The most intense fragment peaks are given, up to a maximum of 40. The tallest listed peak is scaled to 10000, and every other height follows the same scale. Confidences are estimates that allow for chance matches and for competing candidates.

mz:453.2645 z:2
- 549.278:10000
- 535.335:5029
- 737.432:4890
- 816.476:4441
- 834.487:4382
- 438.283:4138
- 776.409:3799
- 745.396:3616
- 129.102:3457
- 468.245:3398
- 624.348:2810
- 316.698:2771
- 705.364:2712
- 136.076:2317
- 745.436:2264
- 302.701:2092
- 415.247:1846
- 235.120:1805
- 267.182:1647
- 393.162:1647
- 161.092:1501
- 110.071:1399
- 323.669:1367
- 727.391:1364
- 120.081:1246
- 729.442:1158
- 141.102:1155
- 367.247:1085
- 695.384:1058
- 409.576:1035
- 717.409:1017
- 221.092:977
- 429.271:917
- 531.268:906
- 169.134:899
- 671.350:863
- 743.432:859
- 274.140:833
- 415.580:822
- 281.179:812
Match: PRLAPPSPA [leaning]; else PRLAPPPSA [doubtful]
Peak assignments (best match):
- 549.278:10000 = n/a
- 535.335:5029 = b5
- 737.432:4890 = n/a
- 816.476:4441 = b8
- 834.487:4382 = n/a
- 438.283:4138 = b4
- 776.409:3799 = n/a
- 745.396:3616 = n/a
- 129.102:3457 = n/a
- 468.245:3398 = y5
- 624.348:2810 = n/a
- 316.698:2771 = b6++
- 705.364:2712 = n/a
- 136.076:2317 = n/a
- 745.436:2264 = n/a
- 302.701:2092 = n/a
- 415.247:1846 = n/a
- 235.120:1805 = n/a
- 267.182:1647 = n/a
- 393.162:1647 = n/a
- 161.092:1501 = n/a
- 110.071:1399 = n/a
- 323.669:1367 = n/a
- 727.391:1364 = n/a
- 120.081:1246 = n/a
- 729.442:1158 = n/a
- 141.102:1155 = n/a
- 367.247:1085 = b3
- 695.384:1058 = n/a
- 409.576:1035 = n/a
- 717.409:1017 = n/a
- 221.092:977 = n/a
- 429.271:917 = n/a
- 531.268:906 = n/a
- 169.134:899 = n/a
- 671.350:863 = n/a
- 743.432:859 = n/a
- 274.140:833 = y3
- 415.580:822 = n/a
- 281.179:812 = n/a

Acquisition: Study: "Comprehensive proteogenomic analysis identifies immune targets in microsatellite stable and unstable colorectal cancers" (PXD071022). The sample was sourced from Homo sapiens. Sample conditions: material: primary tumor tissue (colon); clinical group: colorectal adenocarcinoma; extract: HLA class I peptides (W6/32 immunoprecipitation). The samples were not digested with a protease. MS instrument: Orbitrap Ascend.